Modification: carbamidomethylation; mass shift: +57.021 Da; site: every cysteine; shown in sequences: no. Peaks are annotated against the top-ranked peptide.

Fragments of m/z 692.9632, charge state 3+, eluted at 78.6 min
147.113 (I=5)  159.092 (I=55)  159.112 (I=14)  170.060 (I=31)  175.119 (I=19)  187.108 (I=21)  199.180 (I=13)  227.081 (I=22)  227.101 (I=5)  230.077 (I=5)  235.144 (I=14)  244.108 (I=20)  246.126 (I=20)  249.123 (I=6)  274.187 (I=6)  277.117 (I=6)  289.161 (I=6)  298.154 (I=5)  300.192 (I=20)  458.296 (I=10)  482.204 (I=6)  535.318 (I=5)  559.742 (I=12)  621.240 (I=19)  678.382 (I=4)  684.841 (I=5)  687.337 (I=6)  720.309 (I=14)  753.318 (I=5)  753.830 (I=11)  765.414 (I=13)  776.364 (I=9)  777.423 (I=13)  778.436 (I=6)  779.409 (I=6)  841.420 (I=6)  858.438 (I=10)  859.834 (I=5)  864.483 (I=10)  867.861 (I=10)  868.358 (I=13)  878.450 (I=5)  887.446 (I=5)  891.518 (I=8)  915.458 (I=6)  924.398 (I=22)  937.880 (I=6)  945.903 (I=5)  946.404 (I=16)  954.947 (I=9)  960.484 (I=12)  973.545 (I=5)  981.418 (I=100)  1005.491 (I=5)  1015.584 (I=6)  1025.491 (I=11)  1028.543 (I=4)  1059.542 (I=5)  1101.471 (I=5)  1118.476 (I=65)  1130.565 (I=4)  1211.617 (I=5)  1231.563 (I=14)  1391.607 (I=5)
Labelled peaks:
  175.119 y(1)
  621.240 y(5)
  720.309 y(6)
  924.398 y(8)
  981.418 y(9)
  1118.476 y(10)
  559.742 y(10)^2+
  1231.563 y(11)
  1391.607 y(12)
  753.318 y(13)^2+
  867.861 y(15)^2+
  945.903 y(17)^2+
  244.108 b(2)
  482.204 y(9)-H2O^2+
  230.077 internal ND
  159.092 imm(W)
  868.358 y(15)^2+ isotope
Best hit: WGVNDNCIHGGFVNCGDR
Confidence: confident, 99%
PTMs: only the fixed ones
Formula: C86H125N29O28S2
Calculated mass: 2075.8690 Da
Bonds covered: 12 of 17
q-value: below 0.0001

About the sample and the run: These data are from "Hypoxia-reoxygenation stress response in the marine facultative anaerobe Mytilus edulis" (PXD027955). Species: Mytilus edulis. Recorded for this sample: material: digestive gland mitochondria; extract: phosphoprotein enrichment; treatment: hypoxia-reoxygenation (10 min anoxia, 15 min reoxygenation). Protease: trypsin. Spectrometer: Q Exactive.